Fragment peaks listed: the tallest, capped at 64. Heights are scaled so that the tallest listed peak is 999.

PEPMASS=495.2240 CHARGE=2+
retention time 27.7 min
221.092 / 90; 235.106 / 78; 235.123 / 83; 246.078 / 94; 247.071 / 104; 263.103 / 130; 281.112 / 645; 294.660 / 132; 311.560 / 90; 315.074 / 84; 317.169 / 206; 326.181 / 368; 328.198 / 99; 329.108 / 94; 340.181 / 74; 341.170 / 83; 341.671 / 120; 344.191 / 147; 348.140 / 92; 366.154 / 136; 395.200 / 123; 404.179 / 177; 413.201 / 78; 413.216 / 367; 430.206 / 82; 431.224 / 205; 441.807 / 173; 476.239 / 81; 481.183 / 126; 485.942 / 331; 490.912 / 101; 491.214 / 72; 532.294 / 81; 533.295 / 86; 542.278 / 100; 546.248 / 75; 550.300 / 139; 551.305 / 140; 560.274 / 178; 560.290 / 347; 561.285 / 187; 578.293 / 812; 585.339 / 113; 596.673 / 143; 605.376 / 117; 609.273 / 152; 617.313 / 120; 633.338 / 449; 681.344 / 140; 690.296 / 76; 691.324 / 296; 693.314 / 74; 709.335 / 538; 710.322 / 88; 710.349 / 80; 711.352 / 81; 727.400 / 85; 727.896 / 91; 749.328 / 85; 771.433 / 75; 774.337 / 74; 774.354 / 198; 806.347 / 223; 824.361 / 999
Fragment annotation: 281.112 = y2+ +DF, 774.354 = y6+, 344.191 = b4+, 431.224 = b5+ +S, 578.293 = b6+ +F, 709.335 = b7+ +M, 824.361 = b8+ +D, 263.103 = y2-H2O+, 326.181 = b4-H2O+, 413.216 = b5-H2O+, 560.290 = b6-H2O+, 691.324 = b7-H2O+, 806.347 = b8-H2O+, 550.300 = a6+, 235.106 = internal SF
Interpretation: GGTKSFMDF [0.99]
Monoisotopic mass: 988.4324 Da
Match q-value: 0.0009
From protein: Tuftelin-interacting protein 11 (Tfip11, Q9ERA6)
Protein's organism: Mus musculus
Observed mass: 988.433 Da
Stretches of unproven order: G1-T3

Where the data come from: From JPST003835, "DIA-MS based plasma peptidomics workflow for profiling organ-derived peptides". Origin (species): Mus musculus. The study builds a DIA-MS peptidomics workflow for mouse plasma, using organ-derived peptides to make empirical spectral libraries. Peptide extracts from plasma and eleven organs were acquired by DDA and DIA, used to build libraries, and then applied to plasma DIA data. Experimental condition: material: plasma; extract: endogenous peptide extract. Digestion protocol: none (no protease). Data were collected on timsTOF HT.